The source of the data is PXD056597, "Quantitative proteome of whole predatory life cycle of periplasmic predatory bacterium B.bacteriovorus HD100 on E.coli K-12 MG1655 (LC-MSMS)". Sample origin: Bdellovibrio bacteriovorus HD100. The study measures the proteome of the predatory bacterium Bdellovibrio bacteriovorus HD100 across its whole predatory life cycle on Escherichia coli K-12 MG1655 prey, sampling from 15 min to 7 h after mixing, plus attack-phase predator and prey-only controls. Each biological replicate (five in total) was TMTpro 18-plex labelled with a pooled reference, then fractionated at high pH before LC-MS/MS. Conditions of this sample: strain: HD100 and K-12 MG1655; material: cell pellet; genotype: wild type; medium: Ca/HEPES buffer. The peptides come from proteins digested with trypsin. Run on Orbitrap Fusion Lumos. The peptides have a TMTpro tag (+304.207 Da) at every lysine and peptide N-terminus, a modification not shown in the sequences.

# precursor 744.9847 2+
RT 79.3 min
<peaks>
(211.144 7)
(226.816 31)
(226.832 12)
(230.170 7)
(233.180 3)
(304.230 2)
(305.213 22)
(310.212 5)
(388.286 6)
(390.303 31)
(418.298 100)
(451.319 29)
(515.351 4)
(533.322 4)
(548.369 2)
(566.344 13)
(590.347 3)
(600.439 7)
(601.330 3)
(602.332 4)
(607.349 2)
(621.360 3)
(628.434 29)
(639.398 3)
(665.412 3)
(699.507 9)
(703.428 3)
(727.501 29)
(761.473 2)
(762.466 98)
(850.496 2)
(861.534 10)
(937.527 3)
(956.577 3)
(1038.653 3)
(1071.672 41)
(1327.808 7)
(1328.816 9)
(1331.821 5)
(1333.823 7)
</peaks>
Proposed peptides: {"LPLVPVDK": 0.99}
Chemical formula: C58[13C]14H123N11[15N]4O17 | Error: -1.6 ppm | Bond coverage: 7 of 7 | From protein: Putative dehydrogenase (Bd3161, Q6MIJ5) | Location: 211-218 | Taxon: Bdellovibrio bacteriovorus | Precursor neutral mass: 1487.955 Da | Residues whose order the peaks leave open: none
Fragment ions:
mz,ion
418.298,b1
762.466,y4
1071.672,y7
390.303,a1
451.319,y1
727.501,b4
628.434,b3
305.213,tag ion
566.344,y2
861.534,y5
699.507,a4
600.439,a3
211.144,internal PL
310.212,internal PLV
515.351,b2
1038.653,b7
665.412,y3
621.360,internal PLVPVD